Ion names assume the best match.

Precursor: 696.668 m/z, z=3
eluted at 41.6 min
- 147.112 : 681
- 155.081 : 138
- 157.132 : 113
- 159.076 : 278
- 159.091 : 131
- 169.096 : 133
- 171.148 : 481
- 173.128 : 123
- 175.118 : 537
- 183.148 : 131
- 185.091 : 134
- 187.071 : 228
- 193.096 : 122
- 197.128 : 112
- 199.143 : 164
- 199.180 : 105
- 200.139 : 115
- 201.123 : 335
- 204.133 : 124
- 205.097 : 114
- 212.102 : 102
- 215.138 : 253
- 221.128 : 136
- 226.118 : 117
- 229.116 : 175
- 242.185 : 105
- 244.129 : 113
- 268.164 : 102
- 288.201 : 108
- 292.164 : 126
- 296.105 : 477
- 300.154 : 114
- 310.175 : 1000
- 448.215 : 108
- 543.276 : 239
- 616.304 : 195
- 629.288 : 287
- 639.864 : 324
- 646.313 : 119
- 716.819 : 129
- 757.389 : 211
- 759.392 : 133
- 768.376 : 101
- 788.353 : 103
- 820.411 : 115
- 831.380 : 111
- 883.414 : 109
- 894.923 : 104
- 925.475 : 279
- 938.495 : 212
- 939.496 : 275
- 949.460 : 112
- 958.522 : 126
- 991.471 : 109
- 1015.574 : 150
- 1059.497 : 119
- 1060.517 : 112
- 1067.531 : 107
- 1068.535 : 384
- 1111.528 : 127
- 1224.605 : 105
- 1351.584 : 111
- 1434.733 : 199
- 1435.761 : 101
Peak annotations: 147.11 y_1 | 159.08 a_2 | 187.07 b_2 | 292.16 y_2-H2O | 300.15 b_3 | 310.18 y_2 | 448.22 internal KGFD | 543.28 b_5 | 616.30 internal PAKGFD | 629.29 y_5 | 716.82 y_12++ | 757.39 y_6 | 894.92 y_15++ | 925.48 y_8 | 991.47 b_9
Hits:
#1 DAIKDIGYDD[Carbamidomethyl]PAKGFDYK (confidence 0.80)
#2 DAIKDIGYD[Carbamidomethyl]DPAKGFDYK (confidence 0.05)
Neutral mass: 2086.982 Da

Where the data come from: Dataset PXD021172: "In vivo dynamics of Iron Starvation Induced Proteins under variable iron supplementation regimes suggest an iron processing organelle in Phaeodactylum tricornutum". Organism of origin: Phaeodactylum tricornutum. The sample: material: cells. The proteins were cleaved with trypsin. What were the spectra measured on? Q Exactive Plus.